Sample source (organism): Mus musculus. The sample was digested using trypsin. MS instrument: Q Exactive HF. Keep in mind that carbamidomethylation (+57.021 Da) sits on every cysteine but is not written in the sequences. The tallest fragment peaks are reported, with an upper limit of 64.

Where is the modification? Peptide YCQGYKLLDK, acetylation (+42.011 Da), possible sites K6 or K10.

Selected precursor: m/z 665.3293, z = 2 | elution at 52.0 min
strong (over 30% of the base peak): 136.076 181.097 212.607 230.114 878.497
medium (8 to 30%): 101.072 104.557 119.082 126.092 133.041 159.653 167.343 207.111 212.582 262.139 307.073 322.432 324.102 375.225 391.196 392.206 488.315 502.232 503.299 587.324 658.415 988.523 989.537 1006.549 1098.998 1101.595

The evidence from y2 at 262.139, y3 at 375.225 and y4 at 488.315 fits K6 and not K10. With the modification at K6, the peptide reads YCQGYK[Acetyl]LLDK.

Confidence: very high, 99%
Ion assignments:
262.139,y2
375.225,y3
488.315,y4
658.415,y5
878.497,y7
1006.549,y8
324.102,b2
989.537,y8-NH3
391.196,int GYK[Acetyl]
101.072,imm Q
126.092,imm K(ac)-NH3
136.076,imm Y